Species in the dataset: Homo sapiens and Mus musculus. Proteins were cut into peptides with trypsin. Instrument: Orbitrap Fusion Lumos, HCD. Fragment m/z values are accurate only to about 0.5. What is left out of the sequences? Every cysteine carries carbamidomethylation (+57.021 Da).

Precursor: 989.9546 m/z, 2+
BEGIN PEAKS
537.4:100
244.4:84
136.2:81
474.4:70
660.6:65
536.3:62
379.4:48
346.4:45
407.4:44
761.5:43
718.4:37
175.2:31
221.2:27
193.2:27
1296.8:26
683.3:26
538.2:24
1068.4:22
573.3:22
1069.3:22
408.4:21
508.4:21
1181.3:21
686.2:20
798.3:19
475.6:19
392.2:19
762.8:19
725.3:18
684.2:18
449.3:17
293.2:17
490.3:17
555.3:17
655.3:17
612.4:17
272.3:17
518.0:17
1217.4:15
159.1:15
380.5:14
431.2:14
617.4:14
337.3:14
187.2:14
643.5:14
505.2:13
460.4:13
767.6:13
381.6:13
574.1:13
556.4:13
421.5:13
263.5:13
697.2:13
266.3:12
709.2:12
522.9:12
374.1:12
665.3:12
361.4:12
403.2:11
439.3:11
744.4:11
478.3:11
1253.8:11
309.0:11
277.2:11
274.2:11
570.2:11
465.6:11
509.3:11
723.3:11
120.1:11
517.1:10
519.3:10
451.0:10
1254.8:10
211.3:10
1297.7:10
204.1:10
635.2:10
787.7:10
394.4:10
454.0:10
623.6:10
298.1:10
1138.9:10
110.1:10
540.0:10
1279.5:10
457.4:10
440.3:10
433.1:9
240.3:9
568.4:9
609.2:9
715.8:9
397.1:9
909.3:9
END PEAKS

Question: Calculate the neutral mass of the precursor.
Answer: Take the m/z, subtract 1.00728, multiply what remains by 2, and you get 1977.895 Da.

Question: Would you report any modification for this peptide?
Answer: Yes. Modification list: carbamylation on K15.

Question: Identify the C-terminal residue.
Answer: Arginine, written R.

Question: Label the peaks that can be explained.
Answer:
175.2  y1 +R
346.4  y2 +K(carb)
474.4  y3 +Q
573.3  y4 +V
660.6  y5 +S
761.5  y6 +T
1296.8  y10
187.2  b2 +DA
244.4  b3 +G
407.4  b4 +Y
536.3  b5 +E
683.3  b6 +F
798.3  b7 +D
665.3  b6-H2O
159.1  a2
508.4  a5
655.3  a6
120.1  imm F
136.2  imm Y
475.6  y3 iso1
1297.7  y10 iso1

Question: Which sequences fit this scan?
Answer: DAGYEFDICFTSVQK(carb)R [90%]

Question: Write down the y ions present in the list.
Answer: y1, y2, y3, y4, y5, y6 and y10.

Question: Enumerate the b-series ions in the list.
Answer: b2, b3, b4, b5, b6 and b7.